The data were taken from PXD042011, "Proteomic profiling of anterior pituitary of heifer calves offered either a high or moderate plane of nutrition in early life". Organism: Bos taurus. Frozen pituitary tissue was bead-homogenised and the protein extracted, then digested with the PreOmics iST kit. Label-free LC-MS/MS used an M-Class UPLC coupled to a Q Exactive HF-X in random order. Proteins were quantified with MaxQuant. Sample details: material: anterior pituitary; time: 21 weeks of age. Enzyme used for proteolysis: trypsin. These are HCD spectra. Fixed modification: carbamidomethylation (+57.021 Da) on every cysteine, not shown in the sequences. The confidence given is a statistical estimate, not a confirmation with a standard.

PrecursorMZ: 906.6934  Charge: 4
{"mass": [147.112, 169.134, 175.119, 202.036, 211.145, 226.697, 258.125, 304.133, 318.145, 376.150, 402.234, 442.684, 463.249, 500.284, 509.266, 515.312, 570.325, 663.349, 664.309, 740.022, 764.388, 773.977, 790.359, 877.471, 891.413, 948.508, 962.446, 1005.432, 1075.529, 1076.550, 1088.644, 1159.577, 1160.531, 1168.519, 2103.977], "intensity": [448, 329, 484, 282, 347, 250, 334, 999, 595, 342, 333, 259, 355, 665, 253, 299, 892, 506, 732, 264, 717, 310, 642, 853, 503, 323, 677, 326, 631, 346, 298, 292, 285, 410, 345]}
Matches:
  AWVNQLETQTGEASNLPYDVTTEQALTYPEVR (weak)
Precursor neutral mass: 3622.744 Da
Peak labels:
175.119 → y1 +R
500.284 → y4 +PEV
663.349 → y5 +Y
764.388 → y6 +T
877.471 → y7 +L
948.508 → y8 +A
258.125 → b2 +AW
376.150 → internal PYD